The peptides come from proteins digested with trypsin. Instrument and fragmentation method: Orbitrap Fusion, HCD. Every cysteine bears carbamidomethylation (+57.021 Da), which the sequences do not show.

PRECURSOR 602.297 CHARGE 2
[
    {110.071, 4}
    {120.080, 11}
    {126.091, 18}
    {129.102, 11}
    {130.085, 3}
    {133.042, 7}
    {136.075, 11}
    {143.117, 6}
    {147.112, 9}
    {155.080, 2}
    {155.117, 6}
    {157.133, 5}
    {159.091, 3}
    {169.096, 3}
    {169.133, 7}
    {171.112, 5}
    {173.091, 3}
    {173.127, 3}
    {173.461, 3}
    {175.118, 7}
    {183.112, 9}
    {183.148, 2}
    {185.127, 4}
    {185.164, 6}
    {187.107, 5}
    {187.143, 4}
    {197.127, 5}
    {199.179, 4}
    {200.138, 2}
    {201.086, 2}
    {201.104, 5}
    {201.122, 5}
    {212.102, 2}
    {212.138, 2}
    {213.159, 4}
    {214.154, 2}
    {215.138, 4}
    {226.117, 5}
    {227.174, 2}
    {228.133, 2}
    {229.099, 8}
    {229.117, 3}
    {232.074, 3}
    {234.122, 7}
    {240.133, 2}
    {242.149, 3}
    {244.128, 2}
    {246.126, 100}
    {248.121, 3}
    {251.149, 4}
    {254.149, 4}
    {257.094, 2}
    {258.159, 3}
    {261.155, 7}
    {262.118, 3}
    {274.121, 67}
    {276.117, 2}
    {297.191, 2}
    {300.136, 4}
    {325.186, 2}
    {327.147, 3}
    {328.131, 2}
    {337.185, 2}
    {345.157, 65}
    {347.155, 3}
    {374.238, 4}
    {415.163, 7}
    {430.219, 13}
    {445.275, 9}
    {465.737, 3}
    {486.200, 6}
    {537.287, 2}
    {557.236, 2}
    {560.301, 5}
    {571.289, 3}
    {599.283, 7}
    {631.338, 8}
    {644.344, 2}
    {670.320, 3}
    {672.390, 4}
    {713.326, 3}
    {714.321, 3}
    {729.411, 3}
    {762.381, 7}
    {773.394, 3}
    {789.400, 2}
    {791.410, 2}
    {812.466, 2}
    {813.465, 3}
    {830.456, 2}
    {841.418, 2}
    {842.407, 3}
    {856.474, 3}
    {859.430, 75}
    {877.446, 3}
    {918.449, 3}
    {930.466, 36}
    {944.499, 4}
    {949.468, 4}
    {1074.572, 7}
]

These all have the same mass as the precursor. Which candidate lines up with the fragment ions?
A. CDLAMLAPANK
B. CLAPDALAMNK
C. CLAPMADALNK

CLAPMADALNK, candidate C.

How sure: 0.99
Assignments:
246.126,a2
859.430,y8
274.121,b2
345.157,b3
930.466,y9
430.219,y8^2+
129.102,y1-18
147.112,y1
445.275,y4
229.099,PM internal
631.338,y6
133.042,a1
762.381,y7
261.155,y2
599.283,PMADAL internal
415.163,PMAD internal
486.200,PMADA internal
560.301,y5
201.104,PM-28 internal
157.133,LA-28 internal
300.136,APM internal
374.238,y3
185.127,LA internal
327.147,b3-18
130.085,y1-17
465.737,y9^2+
842.407,y8-17
169.096,AP internal
228.133,LN internal
244.128,y2-17
841.418,y8-18
200.138,LN-28 internal